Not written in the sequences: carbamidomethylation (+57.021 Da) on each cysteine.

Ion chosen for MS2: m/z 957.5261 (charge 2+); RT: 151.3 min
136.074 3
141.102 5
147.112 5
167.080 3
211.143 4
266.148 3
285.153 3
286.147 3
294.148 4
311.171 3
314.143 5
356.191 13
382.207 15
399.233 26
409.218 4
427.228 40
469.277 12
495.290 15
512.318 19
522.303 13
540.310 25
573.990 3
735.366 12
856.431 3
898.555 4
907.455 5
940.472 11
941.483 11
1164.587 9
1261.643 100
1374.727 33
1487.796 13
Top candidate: AAGGGLILPGSLTASLECVK
Estimated probability: 90%
PTMs: only the fixed ones; Molecular formula: C83H144N22O27S; Calculated monoisotopic mass: 1913.0292 Da; Explained intensity: 74%; Cleavages seen: 8 of 19; Taxon: Macaca mulatta
Assignments: 147.112 (y1+); 211.143 (int. LP); 285.153 (int. GGGL); 314.143 (b5+); 399.233 (a6+); 409.218 (b6-H2O+); 427.228 (b6+); 512.318 (a7+); 522.303 (b7-H2O+); 540.310 (b7+); 735.366 (y6+); 907.455 (y8+); 1164.587 (y11+); 1261.643 (y12+); 1374.727 (y13+); 1487.796 (y14+)

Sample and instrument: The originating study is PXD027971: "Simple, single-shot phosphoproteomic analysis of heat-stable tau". Species listed for the study: Macaca mulatta and Rattus norvegicus. Sample conditions: material: dorsolateral prefrontal cortex; time: 28.6 years of age; age group: aged; extract: heat-stable fraction, total lysate (unenriched). The proteins had been digested by trypsin. Acquisition instrument: Q Exactive.